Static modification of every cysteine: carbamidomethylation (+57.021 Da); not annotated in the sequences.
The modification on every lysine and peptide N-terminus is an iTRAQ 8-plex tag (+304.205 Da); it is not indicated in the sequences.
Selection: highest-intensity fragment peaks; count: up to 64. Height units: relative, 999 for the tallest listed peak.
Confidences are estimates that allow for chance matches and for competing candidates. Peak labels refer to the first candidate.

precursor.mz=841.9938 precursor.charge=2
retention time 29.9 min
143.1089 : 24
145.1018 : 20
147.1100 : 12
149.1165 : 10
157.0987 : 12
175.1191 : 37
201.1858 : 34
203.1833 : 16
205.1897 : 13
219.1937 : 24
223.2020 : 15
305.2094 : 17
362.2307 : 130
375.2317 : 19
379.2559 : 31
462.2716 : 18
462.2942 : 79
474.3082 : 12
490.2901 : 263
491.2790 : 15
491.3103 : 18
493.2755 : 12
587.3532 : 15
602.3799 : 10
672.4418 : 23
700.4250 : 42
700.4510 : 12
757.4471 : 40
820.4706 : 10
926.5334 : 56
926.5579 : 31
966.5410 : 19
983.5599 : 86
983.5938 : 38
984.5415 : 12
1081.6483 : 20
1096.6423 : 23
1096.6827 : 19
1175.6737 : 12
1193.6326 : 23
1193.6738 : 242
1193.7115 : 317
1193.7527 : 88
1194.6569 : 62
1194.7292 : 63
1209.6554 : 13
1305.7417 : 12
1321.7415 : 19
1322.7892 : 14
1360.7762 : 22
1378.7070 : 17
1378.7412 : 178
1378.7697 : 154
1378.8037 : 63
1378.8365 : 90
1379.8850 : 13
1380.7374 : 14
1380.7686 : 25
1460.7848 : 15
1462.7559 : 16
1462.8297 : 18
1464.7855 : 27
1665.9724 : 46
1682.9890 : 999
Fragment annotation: 175.1191 (y(1)) | 305.2094 (tag ion) | 362.2307 (b(1)) | 375.2317 (y(3)) | 462.2942 (a(2)) | 474.3082 (y(4)) | 490.2901 (b(2)) | 493.2755 (internal-PLGPAG) | 587.3532 (b(3)) | 700.4250 (b(4)) | 757.4471 (b(5)) | 926.5334 (y(9)) | 966.5410 (y(10)-NH3) | 983.5599 (y(10)) | 1081.6483 (b(9)) | 1096.6423 (y(11)) | 1175.6737 (y(12)-H2O) | 1193.7115 (y(12)) | 1321.7415 (y(13)) | 1378.7697 (b(12)-NH3)
Candidates:
1) GQPLGPAGVQVSLR (confidence 0.99)
Modifications: only the fixed ones | Formula: C67[13C]7H127N22[15N]O21 | Theoretical neutral mass: 1681.9782 Da | Share of listed intensity explained: 36% | Cleavages seen: 9 of 13 | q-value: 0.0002 | Order not fixed by the main ion series: P6-V9, S12-L13

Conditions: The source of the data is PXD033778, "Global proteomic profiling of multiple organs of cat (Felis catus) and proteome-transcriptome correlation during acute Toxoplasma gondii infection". Sample organism: Felis catus. The peptides result from digestion with trypsin. Data were collected on TripleTOF 5600.